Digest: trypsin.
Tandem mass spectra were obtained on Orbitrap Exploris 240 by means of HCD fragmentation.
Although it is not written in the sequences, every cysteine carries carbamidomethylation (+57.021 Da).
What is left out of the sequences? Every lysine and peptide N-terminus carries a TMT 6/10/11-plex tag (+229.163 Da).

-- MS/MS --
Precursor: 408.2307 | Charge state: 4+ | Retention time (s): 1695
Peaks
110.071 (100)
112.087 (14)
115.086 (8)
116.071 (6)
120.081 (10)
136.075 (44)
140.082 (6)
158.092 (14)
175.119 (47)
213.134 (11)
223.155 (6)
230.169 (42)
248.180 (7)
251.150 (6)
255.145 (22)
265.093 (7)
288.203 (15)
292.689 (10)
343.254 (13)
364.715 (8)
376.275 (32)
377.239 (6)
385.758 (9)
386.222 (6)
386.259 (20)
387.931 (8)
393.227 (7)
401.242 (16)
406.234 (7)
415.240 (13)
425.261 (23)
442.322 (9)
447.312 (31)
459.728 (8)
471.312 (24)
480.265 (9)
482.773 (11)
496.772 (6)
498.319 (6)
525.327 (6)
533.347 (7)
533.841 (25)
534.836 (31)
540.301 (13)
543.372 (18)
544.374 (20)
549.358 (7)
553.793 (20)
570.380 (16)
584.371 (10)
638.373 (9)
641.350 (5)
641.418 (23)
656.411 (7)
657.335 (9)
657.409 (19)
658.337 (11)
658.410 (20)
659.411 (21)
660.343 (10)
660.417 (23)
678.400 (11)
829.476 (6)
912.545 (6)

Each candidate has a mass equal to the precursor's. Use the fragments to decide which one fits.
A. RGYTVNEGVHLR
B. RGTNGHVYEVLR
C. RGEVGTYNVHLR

C, i.e. RGEVGTYNVHLR. The matched b and y ions number 5 for A, 2 for B and 10 for C.

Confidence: 99%
Fragment annotation: 110.071 imm. H, 112.087 imm. R-NH3, 136.075 imm. Y, 158.092 y1-NH3+, 175.119 y1+, 213.134 y3++, 230.169 tag ion, 288.203 y2+, 364.715 b5++, 406.234 b6-H2O++, 415.240 b6++, 425.261 y3+, 496.772 b7++, 553.793 b8++, 638.373 y5+, 829.476 b6+